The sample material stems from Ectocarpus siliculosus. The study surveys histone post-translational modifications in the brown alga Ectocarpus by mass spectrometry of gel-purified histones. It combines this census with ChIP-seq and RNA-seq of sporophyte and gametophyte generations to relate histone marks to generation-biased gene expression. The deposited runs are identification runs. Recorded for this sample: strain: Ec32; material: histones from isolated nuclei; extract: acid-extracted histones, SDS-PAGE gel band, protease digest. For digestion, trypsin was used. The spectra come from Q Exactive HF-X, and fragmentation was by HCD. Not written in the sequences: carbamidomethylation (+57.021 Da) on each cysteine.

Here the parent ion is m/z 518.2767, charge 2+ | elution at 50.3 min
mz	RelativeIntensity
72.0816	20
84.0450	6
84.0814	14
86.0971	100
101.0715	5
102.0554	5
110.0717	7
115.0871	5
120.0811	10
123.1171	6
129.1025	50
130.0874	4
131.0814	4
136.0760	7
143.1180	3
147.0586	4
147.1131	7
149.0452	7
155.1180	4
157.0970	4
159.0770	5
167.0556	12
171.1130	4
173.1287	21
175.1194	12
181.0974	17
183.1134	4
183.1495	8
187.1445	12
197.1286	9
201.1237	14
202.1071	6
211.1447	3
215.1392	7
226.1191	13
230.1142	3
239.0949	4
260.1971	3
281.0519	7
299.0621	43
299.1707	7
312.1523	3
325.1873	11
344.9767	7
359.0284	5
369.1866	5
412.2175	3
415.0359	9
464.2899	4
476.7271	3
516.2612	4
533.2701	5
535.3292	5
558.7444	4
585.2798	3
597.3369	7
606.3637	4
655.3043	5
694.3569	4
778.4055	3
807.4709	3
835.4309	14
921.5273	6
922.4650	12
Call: LSGGDAAGFLK (prob. 99%)
Modified residues: none | Formula: C46H74N12O15 | Theoretical neutral mass: 1034.5397 Da
Annotation: 84.0814: K-NH3 immonium, 86.0971: L/I immonium, 120.0811: F immonium, 129.1025: y1-H2O, 130.0874: y1-NH3, 147.1131: y1, 173.1287: a2, 183.1134: b2-H2O, 201.1237: b2, 260.1971: y2, 464.2899: y4, 535.3292: y5, 606.3637: y6, 778.4055: y8, 835.4309: y9, 922.4650: y10